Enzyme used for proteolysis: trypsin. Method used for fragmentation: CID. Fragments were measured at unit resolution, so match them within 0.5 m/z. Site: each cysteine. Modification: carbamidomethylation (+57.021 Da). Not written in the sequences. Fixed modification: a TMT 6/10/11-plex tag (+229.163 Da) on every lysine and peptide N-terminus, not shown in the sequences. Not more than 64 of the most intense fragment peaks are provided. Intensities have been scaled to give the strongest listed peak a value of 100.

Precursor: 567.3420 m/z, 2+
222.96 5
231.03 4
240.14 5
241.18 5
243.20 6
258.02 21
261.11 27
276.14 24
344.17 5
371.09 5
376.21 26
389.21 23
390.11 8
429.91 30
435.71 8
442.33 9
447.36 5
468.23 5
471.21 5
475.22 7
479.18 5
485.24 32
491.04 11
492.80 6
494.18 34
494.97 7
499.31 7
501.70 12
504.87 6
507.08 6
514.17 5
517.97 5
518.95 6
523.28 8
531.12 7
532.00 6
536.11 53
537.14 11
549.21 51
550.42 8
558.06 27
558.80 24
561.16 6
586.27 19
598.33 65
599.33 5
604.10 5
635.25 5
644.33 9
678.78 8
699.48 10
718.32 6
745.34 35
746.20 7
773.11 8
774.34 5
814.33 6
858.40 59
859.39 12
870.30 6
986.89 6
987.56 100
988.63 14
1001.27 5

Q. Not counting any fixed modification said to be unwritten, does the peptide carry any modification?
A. No reportable modification.

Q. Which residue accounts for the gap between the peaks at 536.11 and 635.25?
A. They sit 99.14 apart, and that matches valine (V) (residue mass 99.07).

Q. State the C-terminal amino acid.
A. Glutamine, i.e. Q.

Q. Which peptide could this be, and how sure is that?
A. GVLVFLEQ
Posterior probability: 99%
Other candidates: none

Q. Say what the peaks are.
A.
276.14  y2
389.21  y3
536.11  y4
635.25  y5
499.31  b3
598.33  b4
745.34  b5
858.40  b6
987.56  b7
258.02  y2-H2O
371.09  y3-H2O
471.21  a3
558.06  p-H2O^2+
390.11  y3 13C
537.14  y4 13C
599.33  b4 13C
746.20  b5 13C
859.39  b6 13C
988.63  b7 13C

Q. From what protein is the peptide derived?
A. Serine--tRNA ligase, cytoplasmic (SARS1, P49591), residues 198 to 205.

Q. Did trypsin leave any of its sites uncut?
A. None.